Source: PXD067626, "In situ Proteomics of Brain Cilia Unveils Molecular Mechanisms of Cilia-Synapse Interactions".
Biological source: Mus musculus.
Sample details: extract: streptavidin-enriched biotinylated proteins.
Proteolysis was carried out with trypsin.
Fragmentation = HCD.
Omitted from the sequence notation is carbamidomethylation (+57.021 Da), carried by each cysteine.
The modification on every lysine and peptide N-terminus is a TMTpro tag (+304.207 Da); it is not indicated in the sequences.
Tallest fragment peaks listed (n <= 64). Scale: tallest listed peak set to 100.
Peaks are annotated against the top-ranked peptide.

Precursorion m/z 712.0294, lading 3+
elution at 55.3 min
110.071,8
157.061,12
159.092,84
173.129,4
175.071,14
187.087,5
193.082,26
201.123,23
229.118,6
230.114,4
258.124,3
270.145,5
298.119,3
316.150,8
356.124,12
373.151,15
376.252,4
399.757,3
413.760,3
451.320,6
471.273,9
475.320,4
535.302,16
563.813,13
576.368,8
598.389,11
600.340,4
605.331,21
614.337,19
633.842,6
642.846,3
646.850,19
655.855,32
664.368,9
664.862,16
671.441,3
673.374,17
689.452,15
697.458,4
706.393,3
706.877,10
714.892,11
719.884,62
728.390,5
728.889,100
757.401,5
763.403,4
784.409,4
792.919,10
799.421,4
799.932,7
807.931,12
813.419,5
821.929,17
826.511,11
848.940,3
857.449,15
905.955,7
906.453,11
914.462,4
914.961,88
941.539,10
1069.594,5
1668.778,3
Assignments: y2 193.08, b1 376.25, b2 475.32, b3 576.37, b4 689.45, b5 826.51, b5 2+ 413.76, b6 941.54, b6 2+ 471.27, b7 1069.59, b7 2+ 535.30, b8 2+ 563.81, b9 2+ 614.34, b10 2+ 664.86, b11 2+ 728.89, b12 2+ 821.93, b13 2+ 857.45, b14 2+ 914.96, y2-H2O 175.07, b4-H2O 671.44, b9-H2O 2+ 605.33, b10-H2O 2+ 655.86, b11-H2O 2+ 719.88, b12-NH3 2+ 813.42, b13-NH3 2+ 848.94, b14-H2O 2+ 905.96, b14-NH3 2+ 906.45, int(VT-CO) 173.13, int(VT) 201.12, int(DL) 229.12, int(TQ) 230.11, int(WA) 258.12, int(DLS) 316.15, int(WAD) 373.15, imm. H 110.07, imm. W 159.09
Peptide candidates:
1. AVTLHDQGTTQWADLSS	99%
Chemical formula: C86[13C]7H145N23[15N]2O32 | Calculated monoisotopic mass: 2133.0663 Da | Backbone bonds with an ion: 15 of 16 | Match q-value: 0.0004 | Protein: Ubiquitin-like modifier-activating enzyme 1 (Uba1, Q02053) | Protein's organism: Mus musculus | Peptide ends: one end was not made by the enzyme